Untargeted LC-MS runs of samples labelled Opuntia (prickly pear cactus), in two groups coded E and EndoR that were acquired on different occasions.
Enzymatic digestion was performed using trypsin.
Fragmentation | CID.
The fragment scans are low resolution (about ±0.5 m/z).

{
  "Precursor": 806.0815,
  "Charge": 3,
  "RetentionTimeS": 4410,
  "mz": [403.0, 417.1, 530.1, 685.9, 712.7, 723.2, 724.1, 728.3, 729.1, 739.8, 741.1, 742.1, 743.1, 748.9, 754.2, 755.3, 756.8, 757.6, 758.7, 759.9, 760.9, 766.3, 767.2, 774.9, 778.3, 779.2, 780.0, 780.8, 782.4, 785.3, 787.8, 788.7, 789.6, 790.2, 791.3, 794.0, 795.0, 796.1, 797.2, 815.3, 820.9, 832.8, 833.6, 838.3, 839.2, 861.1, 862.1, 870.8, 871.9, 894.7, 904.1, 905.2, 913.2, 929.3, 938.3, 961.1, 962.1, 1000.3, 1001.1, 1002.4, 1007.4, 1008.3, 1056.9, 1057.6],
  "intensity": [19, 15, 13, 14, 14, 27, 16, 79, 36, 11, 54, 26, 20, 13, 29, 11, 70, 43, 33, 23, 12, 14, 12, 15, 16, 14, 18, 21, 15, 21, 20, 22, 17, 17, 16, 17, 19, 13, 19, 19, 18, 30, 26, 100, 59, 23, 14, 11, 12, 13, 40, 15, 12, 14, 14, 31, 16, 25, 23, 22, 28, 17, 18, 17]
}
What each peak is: b4 at 403.0 | y3 at 417.1 | y4 at 530.1 | y13++ at 728.3 | b7 at 741.1 | b7 isotope at 742.1 | y14++ at 756.8 | b15++ at 778.3 | y15++ at 838.3 | y7 at 861.1 | y7 isotope at 862.1 | y16++ at 894.7 | b8 at 904.1 | b8 isotope at 905.2 | b9 at 961.1 | b9 isotope at 962.1 | b19++ at 1000.3 | y18++ at 1007.4 | b20++ at 1056.9
Top hit: SSLDPQIYGPPESAITTELIER
ID confidence: 90%
Runners-up: none
Mods: none | Elemental formula: C106H170N26O38 | Theoretical neutral mass: 2415.2169 Da | Error: +2.4 ppm | Matched intensity: 41% | Cleavages seen: 9 of 21 | Measured neutral mass: 2415.223 Da | Residues the ladder does not order: S1-D4, P5-Q6, P10-I15, T16-E18, E21-R22